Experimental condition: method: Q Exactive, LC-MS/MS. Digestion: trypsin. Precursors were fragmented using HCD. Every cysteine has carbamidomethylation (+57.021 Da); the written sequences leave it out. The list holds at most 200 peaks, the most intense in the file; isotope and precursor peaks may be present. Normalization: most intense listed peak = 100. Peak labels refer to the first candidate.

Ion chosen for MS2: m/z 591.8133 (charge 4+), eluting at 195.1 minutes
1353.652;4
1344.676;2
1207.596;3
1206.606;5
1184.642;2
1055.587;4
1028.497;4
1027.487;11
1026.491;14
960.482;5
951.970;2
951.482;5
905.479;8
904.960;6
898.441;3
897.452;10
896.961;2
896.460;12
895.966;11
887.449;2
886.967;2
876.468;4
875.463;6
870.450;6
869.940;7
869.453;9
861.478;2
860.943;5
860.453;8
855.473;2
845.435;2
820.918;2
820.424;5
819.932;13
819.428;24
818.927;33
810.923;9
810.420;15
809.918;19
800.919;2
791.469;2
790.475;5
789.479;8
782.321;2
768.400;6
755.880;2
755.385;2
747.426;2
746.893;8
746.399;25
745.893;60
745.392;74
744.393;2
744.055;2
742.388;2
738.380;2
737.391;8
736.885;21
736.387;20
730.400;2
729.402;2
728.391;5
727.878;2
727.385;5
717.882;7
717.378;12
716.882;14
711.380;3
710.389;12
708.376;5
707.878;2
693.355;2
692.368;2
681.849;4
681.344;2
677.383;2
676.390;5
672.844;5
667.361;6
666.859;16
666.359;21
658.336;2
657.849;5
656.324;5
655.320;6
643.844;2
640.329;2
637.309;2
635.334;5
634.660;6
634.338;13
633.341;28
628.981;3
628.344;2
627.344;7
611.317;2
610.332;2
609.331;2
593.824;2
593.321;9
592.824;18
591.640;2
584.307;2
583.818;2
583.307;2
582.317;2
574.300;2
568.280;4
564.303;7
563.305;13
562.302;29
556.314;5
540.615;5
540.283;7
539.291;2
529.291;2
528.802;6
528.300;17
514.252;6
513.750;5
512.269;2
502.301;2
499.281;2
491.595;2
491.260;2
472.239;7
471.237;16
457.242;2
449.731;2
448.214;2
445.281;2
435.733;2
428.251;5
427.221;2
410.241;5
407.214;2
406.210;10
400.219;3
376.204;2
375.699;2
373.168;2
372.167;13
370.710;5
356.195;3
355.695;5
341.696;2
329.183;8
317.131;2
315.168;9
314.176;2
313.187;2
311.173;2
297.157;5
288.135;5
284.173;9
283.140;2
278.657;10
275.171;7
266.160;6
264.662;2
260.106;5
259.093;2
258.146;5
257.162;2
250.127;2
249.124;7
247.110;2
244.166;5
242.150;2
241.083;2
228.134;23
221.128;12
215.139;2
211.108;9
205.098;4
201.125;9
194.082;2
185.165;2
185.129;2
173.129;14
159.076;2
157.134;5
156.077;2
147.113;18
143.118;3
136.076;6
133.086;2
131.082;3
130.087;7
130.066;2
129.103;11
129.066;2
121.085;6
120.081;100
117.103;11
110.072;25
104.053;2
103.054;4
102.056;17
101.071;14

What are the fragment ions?
ion	m/z
imm Q	101.071
imm E	102.056
imm H	110.072
imm F	120.081
imm F 13C	121.085
y1-H2O	129.103
y1-NH3	130.087
int GT-CO	131.082
y1	147.113
int GT	159.076
int SL-CO	173.129
int SL	201.125
int FG	205.098
b2-NH3	211.108
int TF-CO	221.128
b2	228.134
int LQ	242.150
int TF	249.124
int TF 13C	250.127
y2-H2O	266.160
y2	284.173
b3-H2O	297.157
int QSL-H2O	311.173
int LQA	313.187
b3	315.168
int QSL	329.183
int SLQA	400.219
b4-H2O	410.241
b4	428.251
int QSLQ	457.242
y9++	528.300
y9++ 13C	528.802
b5-NH3	539.291
b5	556.314
y5-H2O	568.280
y10-H2O++	583.818
y10-NH3++	584.307
b6-H2O	609.331
b6	627.344
b6 13C	628.344
y11-NH3++	657.849
y11++	666.359
y11++ 13C	666.859
y11++ 13C2	667.361
y12-H2O++	707.878
y12-NH3++	708.376
b7-H2O	710.389
y12++	716.882
y12++ 13C	717.378
y12++ 13C2	717.882
y13-H2O++	736.387
y13-NH3++	736.885
y13-NH3++ 13C	737.391
y6	742.388
y13++	745.392
y13++ 13C	745.893
y13++ 13C2	746.399
y14-H2O++	809.918
y14-H2O++ 13C	810.420
y14-H2O++ 13C2	810.923
y14++	818.927
y14++ 13C	819.428
y14++ 13C2	819.932
y7	855.473
y15-H2O++	860.453
y15-NH3++	860.943
y15++	869.453
b8	875.463
b8 13C	876.468
y16-H2O++	895.966
y16-H2O++ 13C	896.460
y16-H2O++ 13C2	896.961
y16++	904.960
y17-NH3++	960.482
y9	1055.587
y10	1184.642

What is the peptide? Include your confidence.
VQSLQATFGTFESILRSSQHK
P(correct): 0.99

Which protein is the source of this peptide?
Cytoskeleton-associated protein 4 (CKAP4, Q07065), residues 162 to 182.

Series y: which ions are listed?
y1, y2, y6, y7, y9, y10, y11, y12, y13, y14, y15 and y16.

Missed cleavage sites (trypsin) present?
1: after R16.